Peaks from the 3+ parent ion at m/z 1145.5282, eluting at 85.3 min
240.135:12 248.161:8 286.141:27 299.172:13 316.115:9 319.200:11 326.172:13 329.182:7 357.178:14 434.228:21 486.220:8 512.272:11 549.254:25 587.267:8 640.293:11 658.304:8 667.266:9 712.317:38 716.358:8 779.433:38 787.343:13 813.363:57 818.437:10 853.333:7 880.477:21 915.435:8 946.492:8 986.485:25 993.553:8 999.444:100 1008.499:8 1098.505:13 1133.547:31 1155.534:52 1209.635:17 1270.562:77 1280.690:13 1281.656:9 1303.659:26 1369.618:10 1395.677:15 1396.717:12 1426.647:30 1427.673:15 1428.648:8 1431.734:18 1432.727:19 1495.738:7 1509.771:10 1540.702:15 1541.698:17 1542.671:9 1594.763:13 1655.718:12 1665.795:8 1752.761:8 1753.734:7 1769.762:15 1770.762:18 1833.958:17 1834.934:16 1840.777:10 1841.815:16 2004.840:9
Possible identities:
* AVDAETAEKAFK(+42.01)QYANDNGVDGVWTYDDATK - 90%
Chemical formula: C150H220N38O55; Backbone bonds with an ion: 27 of 30; Protein match: Immunoglobulin G-binding protein G (spg, P06654)
Interpreted peaks:
248.161	y2 +TK
319.200	y3 +A
434.228	y4 +D
549.254	y5 +D
712.317	y6 +Y
813.363	y7 +T
999.444	y8 +W
1098.505	y9 +V
1155.534	y10 +G
1270.562	y11 +D
1369.618	y12 +V
1426.647	y13 +G
1540.702	y14 +N
1655.718	y15 +D
1769.762	y16 +N
1840.777	y17 +A
286.141	b3 +AVD
357.178	b4 +A
486.220	b5 +E
587.267	b6 +T
658.304	b7 +A
787.343	b8 +E
915.435	b9 +K
986.485	b10 +A
1133.547	b11 +F
1303.659	b12 +K(+42.01)
1431.734	b13 +Q
716.358	b13(2+)
1594.763	b14 +Y
1665.795	b15 +A
1752.761	y16-NH3
640.293	b7-H2O
329.182	a4
299.172	int. K(+42.01)Q
316.115	int. DAE
1432.727	b13 13C
1541.698	y14 13C
1770.762	y16 13C

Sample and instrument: Biological source: Plasmodium falciparum 3D7. Sample details: strain: 3D7. Protease for the digest: trypsin. Fragment spectra were generated by HCD and measured on Q Exactive HF-X.